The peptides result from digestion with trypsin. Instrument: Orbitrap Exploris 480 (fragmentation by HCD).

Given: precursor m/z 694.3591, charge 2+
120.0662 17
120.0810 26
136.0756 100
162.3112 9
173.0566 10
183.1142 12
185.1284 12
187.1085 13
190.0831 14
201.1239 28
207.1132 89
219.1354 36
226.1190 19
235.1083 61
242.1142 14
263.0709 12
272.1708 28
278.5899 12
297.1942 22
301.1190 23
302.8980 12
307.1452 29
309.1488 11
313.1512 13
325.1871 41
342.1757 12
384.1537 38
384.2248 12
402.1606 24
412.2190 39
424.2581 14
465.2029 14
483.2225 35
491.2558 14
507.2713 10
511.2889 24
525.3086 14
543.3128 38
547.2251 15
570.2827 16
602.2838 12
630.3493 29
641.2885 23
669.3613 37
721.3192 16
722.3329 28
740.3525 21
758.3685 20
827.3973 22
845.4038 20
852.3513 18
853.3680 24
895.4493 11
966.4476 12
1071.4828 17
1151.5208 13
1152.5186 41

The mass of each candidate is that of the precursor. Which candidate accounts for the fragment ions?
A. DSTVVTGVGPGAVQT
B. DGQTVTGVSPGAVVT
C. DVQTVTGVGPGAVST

Option B, DGQTVTGVSPGAVVT.

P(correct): 99%
Explained peaks: internal PGAV 325.1871, y6 543.3128, b4-H2O 384.1537, y2 219.1354, b5-H2O 483.2225, y7 630.3493, y2-H2O 201.1239, b4 402.1606, b7-H2O 641.2885, b3 301.1190, b9-H2O 827.3973, b8-H2O 740.3525, b9 845.4038, b8 758.3685, internal PGA 226.1190, y1 120.0662, internal PGAVV 424.2581, internal SPG 242.1142, y6-H2O 525.3086, internal SPGA 313.1512, b6 602.2838, b2 173.0566